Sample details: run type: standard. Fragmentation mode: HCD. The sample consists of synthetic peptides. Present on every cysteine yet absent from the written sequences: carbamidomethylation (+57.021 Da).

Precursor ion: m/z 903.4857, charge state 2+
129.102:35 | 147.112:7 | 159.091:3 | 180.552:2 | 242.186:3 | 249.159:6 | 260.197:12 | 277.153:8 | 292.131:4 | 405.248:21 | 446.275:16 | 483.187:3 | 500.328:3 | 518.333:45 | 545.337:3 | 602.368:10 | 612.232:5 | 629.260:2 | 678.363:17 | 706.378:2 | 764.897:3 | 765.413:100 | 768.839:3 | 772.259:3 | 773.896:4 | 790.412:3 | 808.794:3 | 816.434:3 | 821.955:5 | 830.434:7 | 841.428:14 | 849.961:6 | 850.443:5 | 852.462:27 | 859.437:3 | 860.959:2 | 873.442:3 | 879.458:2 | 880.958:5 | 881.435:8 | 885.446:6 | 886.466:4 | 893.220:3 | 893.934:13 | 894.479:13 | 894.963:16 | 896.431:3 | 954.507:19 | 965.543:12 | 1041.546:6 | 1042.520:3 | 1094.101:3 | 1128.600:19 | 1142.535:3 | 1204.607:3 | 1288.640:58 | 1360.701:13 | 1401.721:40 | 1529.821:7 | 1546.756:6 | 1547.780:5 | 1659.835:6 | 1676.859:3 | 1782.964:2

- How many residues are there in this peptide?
  The peptide has 14 residues.

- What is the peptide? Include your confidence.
  YLKICYLSYGVWLK (confidence 0.99)

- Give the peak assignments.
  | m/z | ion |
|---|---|
| 147.112 | y1 |
| 260.197 | y2 |
| 446.275 | y3 |
| 545.337 | y4 |
| 602.368 | y5 |
| 852.462 | y7 |
| 965.543 | y8 |
| 1128.600 | y9 |
| 1288.640 | y10 |
| 1401.721 | y11 |
| 1529.821 | y12 |
| 765.413 | y12++ |
| 821.955 | y13++ |
| 277.153 | b2 |
| 405.248 | b3 |
| 518.333 | b4 |
| 678.363 | b5 |
| 841.428 | b6 |
| 954.507 | b7 |
| 1041.546 | b8 |
| 1204.607 | b9 |
| 1360.701 | b11 |
| 1546.756 | b12 |
| 773.896 | b12++ |
| 830.434 | b13++ |
| 129.102 | y1-H2O |
| 242.186 | y2-H2O |
| 500.328 | b4-H2O |
| 249.159 | a2 |
| 894.479 | precursor-H2O++ |
| 894.963 | precursor-NH3++ |
| 159.091 | imm. W |

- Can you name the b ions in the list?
  b2, b3, b4, b5, b6, b7, b8, b9, b11, b12 and b13.

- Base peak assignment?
  Peak m/z 765.413 -> y12++: the last 12 residues (KICYLSYGVWLK), charge 2+.

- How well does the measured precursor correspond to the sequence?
  Calculated m/z: 903.4866; error: -1.0 ppm.